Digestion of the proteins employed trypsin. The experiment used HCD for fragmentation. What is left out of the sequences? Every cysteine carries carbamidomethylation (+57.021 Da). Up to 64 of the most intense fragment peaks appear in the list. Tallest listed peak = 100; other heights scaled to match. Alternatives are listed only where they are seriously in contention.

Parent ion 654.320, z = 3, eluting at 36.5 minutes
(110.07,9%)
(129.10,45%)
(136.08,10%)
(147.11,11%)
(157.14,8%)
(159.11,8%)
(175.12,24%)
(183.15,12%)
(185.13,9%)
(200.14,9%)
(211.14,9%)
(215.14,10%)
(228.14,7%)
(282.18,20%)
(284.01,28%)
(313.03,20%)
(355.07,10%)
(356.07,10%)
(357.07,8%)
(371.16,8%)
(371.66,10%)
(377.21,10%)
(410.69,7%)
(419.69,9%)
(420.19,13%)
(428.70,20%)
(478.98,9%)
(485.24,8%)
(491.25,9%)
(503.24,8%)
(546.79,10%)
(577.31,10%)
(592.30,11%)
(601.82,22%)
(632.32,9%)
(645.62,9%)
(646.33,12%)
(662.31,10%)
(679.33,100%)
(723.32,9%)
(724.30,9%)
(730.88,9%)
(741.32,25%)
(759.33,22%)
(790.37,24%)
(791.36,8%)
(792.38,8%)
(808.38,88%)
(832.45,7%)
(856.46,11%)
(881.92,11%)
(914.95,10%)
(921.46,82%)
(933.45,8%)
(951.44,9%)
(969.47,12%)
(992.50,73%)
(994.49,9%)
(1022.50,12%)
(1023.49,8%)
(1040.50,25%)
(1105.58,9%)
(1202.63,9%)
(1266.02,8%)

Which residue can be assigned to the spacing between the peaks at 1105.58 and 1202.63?
Observed 97.05, residue mass 97.05, matched to proline (P).

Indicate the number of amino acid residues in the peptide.
Number of residues: 18.

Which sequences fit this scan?
ENKGNDTPLALESTNTEK
Confidence: high
Runners-up: none close

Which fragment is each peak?
147.11 y1; 377.21 y3; 491.25 y4; 592.30 y5; 679.33 y6; 808.38 y7; 921.46 y8; 992.50 y9; 1105.58 y10; 1202.63 y11; 601.82 y11^2; 759.33 b7; 428.70 b8^2; 969.47 b9; 485.24 b9^2; 1040.50 b10; 577.31 b11^2; 129.10 y1-18; 662.31 y6-17; 790.37 y7-18; 791.36 y7-17; 741.32 b7-18; 371.16 b7-18^2; 371.66 b7-17^2; 419.69 b8-18^2; 951.44 b9-18; 1022.50 b10-18; 1023.49 b10-17; 157.14 int LA-28; 183.15 int PL-28; 185.13 int LA; 211.14 int PL; 282.18 int PLA

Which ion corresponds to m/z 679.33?
m/z 679.33 is y6: the last 6 residues (STNTEK), charge 1+.

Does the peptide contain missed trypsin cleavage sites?
1; cleavage was missed after K3.